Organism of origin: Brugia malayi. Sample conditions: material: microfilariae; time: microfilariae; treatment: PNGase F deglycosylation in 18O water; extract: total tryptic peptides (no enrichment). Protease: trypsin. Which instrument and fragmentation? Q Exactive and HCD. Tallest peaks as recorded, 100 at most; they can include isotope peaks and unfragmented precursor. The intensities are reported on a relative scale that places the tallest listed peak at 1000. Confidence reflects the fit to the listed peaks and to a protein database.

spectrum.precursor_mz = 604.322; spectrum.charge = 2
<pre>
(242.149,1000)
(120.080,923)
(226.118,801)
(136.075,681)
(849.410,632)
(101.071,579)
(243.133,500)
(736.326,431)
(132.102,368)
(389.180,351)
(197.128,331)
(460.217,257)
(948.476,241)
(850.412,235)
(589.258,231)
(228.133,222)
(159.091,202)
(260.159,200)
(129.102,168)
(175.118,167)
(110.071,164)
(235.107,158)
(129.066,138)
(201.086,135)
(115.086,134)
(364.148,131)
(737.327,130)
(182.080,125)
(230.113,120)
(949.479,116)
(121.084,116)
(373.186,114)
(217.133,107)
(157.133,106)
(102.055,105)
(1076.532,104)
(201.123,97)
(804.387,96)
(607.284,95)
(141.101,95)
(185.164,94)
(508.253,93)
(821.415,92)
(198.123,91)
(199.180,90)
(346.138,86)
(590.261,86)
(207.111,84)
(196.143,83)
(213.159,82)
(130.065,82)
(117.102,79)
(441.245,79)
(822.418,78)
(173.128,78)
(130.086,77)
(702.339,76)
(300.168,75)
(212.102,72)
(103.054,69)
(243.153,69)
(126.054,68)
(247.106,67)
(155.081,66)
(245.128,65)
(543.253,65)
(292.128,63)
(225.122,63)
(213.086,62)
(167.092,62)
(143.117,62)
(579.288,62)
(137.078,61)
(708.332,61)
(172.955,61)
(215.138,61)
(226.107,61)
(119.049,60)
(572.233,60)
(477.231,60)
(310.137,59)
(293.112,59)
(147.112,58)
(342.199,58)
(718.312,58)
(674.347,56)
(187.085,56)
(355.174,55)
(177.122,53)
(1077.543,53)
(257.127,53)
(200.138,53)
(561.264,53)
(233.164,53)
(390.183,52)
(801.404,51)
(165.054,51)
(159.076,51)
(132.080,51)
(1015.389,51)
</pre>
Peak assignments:
101.071 → Imm-Q
102.055 → Imm-E
120.080 → Imm-F
121.084 → Imm-F iso1
132.102 → y1
136.075 → Imm-Y
137.078 → Imm-Y iso1
217.133 → a2
242.149 → y2-H2O
243.133 → y2-NH3
243.153 → y2-H2O iso1
245.128 → b2
260.159 → y2
342.199 → y3-NH3
346.138 → int(YAE-H2O)
355.174 → b3-H2O
364.148 → int(YAE)
373.186 → b3
389.180 → int(PQY)
390.183 → int(PQY) iso1
460.217 → int(PQYA)
477.231 → int(YAEI)
579.288 → a5
589.258 → int(PQYAE)
590.261 → int(PQYAE) iso1
607.284 → b5
702.339 → int(PQYAEI)
708.332 → a6
718.312 → b6-H2O
736.326 → b6
737.327 → b6 iso1
821.415 → a7
822.418 → a7 iso1
849.410 → b7
850.412 → b7 iso1
948.476 → b8
949.479 → b8 iso1
1076.532 → b9
1077.543 → b9 iso1
Candidates, best first:
* FPQYAEIVQL: 99%
Mods: none
Calculated monoisotopic mass: 1206.6285 Da
Bond coverage: 7 of 9
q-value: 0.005
Precursor neutral mass: 1206.629 Da
Specificity: one end was not made by the enzyme